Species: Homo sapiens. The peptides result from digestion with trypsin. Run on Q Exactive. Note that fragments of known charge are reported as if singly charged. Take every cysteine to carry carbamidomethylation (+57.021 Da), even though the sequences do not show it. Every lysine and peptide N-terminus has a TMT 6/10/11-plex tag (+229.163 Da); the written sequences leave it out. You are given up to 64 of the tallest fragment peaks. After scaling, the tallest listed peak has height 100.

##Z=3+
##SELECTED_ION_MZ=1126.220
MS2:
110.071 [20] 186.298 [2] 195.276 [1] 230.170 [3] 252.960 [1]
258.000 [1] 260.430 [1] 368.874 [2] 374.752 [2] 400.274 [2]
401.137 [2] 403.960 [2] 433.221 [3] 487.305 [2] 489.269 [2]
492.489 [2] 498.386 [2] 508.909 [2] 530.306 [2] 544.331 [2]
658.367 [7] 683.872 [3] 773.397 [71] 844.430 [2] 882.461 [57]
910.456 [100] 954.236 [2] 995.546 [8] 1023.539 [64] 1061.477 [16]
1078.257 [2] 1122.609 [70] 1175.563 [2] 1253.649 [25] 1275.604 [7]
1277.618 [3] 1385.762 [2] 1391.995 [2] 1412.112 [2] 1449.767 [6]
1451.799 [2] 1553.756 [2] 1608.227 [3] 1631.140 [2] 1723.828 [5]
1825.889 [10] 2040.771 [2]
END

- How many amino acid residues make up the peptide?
  Residues: 30.

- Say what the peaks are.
  530.306 y_5+, 844.430 y_8+ +GEQ, 1061.477 y_10+ +GC, 1275.604 y_12+ +TL, 400.274 b_2+ +VA, 487.305 b_3+ +S, 544.331 b_4+ +G, 658.367 b_5+ +N, 773.397 b_6+ +D, 910.456 b_7+ +H, 1023.539 b_8+ +L, 1122.609 b_9+ +V, 1253.649 b_10+ +M, 683.872 b_11++ +L, 1825.889 b_16+, 1449.767 b_12-H2O+, 882.461 a_7+, 995.546 a_8+, 110.071 imm H, 230.170 tag ion

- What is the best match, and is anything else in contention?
  VASGNDHLVMLTADGDLYTLGCGEQGQLGR (very high)

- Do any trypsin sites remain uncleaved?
  The peptide contains none.